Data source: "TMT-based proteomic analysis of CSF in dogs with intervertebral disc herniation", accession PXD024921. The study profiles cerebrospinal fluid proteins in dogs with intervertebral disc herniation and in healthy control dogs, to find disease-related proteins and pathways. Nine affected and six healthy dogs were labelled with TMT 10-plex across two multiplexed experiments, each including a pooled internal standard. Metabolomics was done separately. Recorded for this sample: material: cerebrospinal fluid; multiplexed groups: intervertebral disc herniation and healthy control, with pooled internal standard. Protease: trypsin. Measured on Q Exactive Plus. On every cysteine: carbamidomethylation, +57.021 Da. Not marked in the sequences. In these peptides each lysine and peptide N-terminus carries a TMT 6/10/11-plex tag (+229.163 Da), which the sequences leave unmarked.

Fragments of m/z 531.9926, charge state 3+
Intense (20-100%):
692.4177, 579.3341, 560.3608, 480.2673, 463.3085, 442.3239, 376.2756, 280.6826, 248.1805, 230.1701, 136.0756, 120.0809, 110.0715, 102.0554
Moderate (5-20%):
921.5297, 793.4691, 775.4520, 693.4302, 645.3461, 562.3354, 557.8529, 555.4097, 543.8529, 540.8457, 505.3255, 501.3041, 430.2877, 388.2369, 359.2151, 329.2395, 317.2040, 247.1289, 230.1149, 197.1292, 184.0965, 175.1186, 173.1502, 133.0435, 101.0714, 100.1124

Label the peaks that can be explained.
Imm-Q 101.0714 | Imm-Y 136.0756 | TQ internal 230.1149 | tag ion 230.1701 | y3^2 280.6826 | b1 317.2040 | y1 376.2756 | y2 463.3085 | b2 480.2673 | y8^2 557.8529 | y3 560.3608 | b3 579.3341 | b4 692.4177 | b5-H2O 775.4520 | b5 793.4691 | b6 921.5297

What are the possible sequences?
SYVLTQLPSK
Estimated confidence: very strong

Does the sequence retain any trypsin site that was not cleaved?
No missed cleavages.

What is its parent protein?
Ig-like domain-containing protein (A0A8I3QB67), residues 20 to 29 (other genes whose proteins hold it: 5).